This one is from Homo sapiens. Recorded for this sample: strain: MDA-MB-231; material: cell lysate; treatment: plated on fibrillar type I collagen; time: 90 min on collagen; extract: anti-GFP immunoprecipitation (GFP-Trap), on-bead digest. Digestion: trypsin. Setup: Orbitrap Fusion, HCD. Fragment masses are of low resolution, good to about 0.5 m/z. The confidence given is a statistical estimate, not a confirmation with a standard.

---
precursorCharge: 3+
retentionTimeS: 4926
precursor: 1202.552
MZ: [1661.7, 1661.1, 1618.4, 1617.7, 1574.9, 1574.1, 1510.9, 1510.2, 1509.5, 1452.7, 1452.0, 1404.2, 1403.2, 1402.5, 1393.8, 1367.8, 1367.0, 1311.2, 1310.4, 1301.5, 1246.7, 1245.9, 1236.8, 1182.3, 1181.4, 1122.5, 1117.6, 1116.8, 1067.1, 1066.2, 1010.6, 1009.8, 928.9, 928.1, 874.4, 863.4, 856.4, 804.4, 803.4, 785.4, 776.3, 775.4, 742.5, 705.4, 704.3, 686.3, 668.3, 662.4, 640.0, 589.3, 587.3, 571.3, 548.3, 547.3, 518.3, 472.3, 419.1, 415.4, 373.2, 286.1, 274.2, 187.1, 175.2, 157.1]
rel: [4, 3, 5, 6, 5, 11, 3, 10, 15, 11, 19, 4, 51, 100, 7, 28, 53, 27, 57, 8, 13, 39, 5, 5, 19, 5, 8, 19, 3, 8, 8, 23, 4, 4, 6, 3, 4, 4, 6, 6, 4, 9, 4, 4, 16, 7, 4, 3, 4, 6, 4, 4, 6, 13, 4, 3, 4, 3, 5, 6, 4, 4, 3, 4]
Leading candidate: VGESSEDVALEEETIYENEGFRPYAEDTLSAR
Chance of being right: 0.99
Lower-ranked matches: none found
Theoretical neutral mass: 3604.6329 Da | Backbone bonds with an ion: 18 of 31 | Protein: SH3 and PX domain-containing protein 2A (SH3PXD2A, Q5TCZ1) | Position in protein: 605-636 | Precursor neutral mass: 3604.634 Da | Stretches of unproven order: V1-E3, E13-T14, E17-F21, P23-E26, T28-A31
Annotation: 175.2 y1; 547.3 y5; 274.2 y5^2; 662.4 y6; 1122.5 y10; 640.0 y11^2; 928.1 y16^2; 1009.8 y17^2; 1066.2 y18^2; 1181.4 y20^2; 1245.9 y21^2; 1310.4 y22^2; 1367.0 y23^2; 1402.5 y24^2; 1452.0 y25^2; 1509.5 y26^2; 1574.1 y27^2; 1617.7 y28^2; 1661.1 y29^2; 286.1 b3; 373.2 b4; 589.3 b6; 704.3 b7; 803.4 b8; 874.4 b9; 1236.8 y21-18^2; 1301.5 y22-18^2; 571.3 b6-18; 785.4 b8-18; 856.4 b9-18; 775.4 a8; 1116.8 y19^2 or b11; 548.3 y5 M+1; 705.4 b7 M+1